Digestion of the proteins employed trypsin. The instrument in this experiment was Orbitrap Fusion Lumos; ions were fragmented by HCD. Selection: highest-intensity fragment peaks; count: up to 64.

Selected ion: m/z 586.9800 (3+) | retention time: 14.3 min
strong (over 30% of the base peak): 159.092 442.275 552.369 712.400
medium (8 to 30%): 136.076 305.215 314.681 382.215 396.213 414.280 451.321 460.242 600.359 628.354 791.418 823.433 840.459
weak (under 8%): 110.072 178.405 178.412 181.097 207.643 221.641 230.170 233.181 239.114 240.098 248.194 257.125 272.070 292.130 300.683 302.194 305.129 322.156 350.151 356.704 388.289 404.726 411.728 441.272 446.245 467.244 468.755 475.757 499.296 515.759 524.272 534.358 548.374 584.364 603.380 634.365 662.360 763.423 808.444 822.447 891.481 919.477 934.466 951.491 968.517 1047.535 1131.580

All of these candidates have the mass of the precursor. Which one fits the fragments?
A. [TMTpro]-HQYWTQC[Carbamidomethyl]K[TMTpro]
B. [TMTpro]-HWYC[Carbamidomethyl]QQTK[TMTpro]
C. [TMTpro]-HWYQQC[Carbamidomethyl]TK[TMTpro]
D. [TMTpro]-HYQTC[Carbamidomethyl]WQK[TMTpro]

Option C, [TMTpro]-HWYQQC[Carbamidomethyl]TK[TMTpro].

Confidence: 0.99
Assignments: 442.275: b1; 159.092: imm. W; 552.369: y2; 712.400: y3; 451.321: y1; 314.681: b2^2; 628.354: b2; 136.076: imm. Y; 791.418: b3; 414.280: a1; 460.242: b4^2; 396.213: b3^2; 840.459: y4; 600.359: a2; 823.433: y4-NH3; 305.215: intact tag; 951.491: y5-NH3; 919.477: b4; 763.423: a3; 475.757: y5-H2O^2; 322.156: internal WY-CO; 524.272: b5^2; 292.130: internal YQ; 968.517: y5; 411.728: y4-H2O^2; 221.641: b1^2; 822.447: y4-H2O; 110.072: imm. H; 257.125: internal QQ; 891.481: a4; 350.151: internal WY; 534.358: y2-H2O; 1131.580: y6; 356.704: y3^2; 515.759: b5-NH3^2; 1047.535: b5